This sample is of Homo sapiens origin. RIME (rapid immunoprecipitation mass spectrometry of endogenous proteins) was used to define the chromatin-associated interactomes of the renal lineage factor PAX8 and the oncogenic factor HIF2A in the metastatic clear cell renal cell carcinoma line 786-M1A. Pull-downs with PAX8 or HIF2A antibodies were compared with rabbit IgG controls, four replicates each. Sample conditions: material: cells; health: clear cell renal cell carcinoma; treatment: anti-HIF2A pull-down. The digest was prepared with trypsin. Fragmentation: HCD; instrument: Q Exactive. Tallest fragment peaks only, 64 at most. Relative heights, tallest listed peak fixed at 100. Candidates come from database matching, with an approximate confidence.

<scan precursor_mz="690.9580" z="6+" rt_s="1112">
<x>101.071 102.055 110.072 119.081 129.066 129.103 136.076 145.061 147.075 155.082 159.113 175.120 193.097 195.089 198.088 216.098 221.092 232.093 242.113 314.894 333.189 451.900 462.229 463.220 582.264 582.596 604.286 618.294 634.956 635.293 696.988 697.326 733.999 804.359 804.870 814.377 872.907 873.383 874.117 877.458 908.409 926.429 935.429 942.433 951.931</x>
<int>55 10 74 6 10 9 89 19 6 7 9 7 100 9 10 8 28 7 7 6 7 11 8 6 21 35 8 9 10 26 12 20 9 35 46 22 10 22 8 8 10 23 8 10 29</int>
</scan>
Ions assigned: {"y1": 175.12, "y3": 333.19, "y4": 462.23, "y7": 814.38, "y8": 942.43, "y10(2+)": 604.29, "y15(2+)": 804.36, "y16(2+)": 872.91, "y16(3+)": 582.26, "y17(2+)": 908.41, "y18(2+)": 951.93, "y18(3+)": 634.96, "y20(3+)": 696.99, "b2": 221.09, "a2": 193.10, "internal AG": 129.07, "internal SG": 145.06, "internal GH": 195.09, "internal SQ-H2O": 198.09, "internal SQ": 216.10, "internal SGS": 232.09, "immonium Q": 101.07, "immonium E": 102.06, "immonium H": 110.07, "immonium Y": 136.08, "y16(3+) isotope": 582.60, "y20(3+) isotope": 697.33}
ID: GYSGSQASDNEGHSEDSDTQSVSAHGQAGSHQQSHQESAR
ID confidence: fairly high, 90%
Competing matches: -
Mods: none
Calculated monoisotopic mass: 4139.7058 Da
Mass error: -0.4 ppm
Intensity explained: 75%
Bond coverage: 12 of 39
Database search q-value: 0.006
From protein: Filaggrin (FLG, P20930)
Taxon: Homo sapiens
Neutral mass: 4139.704 Da